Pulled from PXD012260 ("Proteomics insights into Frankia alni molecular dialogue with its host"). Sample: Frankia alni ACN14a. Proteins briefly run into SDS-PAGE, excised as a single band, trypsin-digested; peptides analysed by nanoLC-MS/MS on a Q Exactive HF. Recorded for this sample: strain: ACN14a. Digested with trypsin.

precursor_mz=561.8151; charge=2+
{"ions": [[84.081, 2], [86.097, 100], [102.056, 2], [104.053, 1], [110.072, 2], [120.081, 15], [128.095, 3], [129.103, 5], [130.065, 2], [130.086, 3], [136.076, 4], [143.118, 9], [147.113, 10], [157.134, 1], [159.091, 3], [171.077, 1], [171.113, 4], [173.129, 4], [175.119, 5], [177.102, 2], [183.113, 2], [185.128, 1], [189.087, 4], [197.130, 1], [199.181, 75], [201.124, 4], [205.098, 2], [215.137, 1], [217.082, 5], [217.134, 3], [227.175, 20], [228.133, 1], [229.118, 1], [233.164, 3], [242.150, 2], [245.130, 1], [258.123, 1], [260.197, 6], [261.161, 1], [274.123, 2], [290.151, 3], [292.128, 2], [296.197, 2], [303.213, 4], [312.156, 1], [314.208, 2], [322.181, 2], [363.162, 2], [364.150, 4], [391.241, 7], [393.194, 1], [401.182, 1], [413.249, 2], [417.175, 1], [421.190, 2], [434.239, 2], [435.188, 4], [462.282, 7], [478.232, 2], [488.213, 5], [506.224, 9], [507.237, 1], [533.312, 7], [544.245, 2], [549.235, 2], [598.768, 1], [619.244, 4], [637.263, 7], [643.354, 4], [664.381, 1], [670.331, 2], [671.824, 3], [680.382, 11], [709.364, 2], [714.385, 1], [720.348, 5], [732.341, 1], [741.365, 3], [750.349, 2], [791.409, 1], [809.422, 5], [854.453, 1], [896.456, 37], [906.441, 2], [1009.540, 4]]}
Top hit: LLSEFAAMIK (99%)
Calculated monoisotopic mass: 1121.6155 Da
Matched intensity: 72%
Cleavages seen: 8 of 9
Peaks accounted for: 84.081 = Imm-K-NH3; 86.097 = Imm-L/I; 102.056 = Imm-E; 104.053 = Imm-M; 120.081 = Imm-F; 129.103 = y_1-H2O; 130.086 = y_1-NH3; 147.113 = y_1; 173.129 = internal LS-CO; 183.113 = internal LS-H2O; 189.087 = internal SE-CO; 199.181 = a_2; 201.124 = internal LS; 217.082 = internal SE; 227.175 = b_2; 245.130 = internal MI; 260.197 = y_2; 274.123 = internal AAM; 290.151 = internal FAA; 296.197 = b_3-H2O; 314.208 = b_3; 364.150 = internal SEF; 391.241 = y_3; 421.190 = internal FAAM; 435.188 = internal SEFA; 533.312 = y_5; 680.382 = y_6; 714.385 = b_7-H2O; 791.409 = y_7-H2O; 809.422 = y_7; 896.456 = y_8; 1009.540 = y_9